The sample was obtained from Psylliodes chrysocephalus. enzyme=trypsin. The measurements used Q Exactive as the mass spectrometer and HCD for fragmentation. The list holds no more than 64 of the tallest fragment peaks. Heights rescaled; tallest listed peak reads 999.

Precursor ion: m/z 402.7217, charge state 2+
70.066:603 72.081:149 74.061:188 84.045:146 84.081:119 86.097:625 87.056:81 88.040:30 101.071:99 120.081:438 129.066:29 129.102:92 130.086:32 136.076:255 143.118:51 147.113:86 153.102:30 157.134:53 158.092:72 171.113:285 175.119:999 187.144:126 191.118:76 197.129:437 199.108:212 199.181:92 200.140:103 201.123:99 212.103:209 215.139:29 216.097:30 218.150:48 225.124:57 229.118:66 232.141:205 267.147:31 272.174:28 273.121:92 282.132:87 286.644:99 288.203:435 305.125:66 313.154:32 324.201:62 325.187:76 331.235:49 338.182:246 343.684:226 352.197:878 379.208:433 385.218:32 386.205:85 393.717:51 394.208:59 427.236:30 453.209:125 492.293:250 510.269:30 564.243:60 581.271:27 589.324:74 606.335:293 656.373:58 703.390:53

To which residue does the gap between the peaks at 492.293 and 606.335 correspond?
Observed difference: 114.042. Matching residue: asparagine (N). Residue mass: 114.043.

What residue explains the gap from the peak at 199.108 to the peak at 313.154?
Between the peaks lies a gap of 114.046, matching asparagine (N), for which the residue mass is 114.043.

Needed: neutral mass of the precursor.
The neutral mass is 803.429 Da, from (m/z − 1.00728) × 2.

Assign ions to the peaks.
immonium P (70.066); a1+ (74.061); immonium L/I (86.097); immonium N (87.056); immonium F (120.081); y1-NH3+ (158.092); a2+ (171.113); y1+ (175.119); b2+ (199.108); int(PN) (212.103); y2+ (232.141); b3+ (313.154); int(PNI) (325.187); y6-NH3++ (343.684); y6++ (352.197); y3+ (379.208); p-H2O++ (393.717); p-NH3++ (394.208); y4+ (492.293); y5+ (606.335); y6+ (703.390)

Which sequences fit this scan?
TPNIFGR
P(correct): 0.99
Could also be: none

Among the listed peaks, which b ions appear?
b2 and b3.

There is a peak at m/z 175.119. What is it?
m/z: 175.119 | Ion: y1+ | Description: the last residue (R), charge 1+

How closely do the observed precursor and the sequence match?
With a calculated m/z of 402.7218, the error comes to -0.2 ppm.

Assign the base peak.
The peak at m/z 175.119 is the ion y1+, which here means the last residue (R), charge 1+.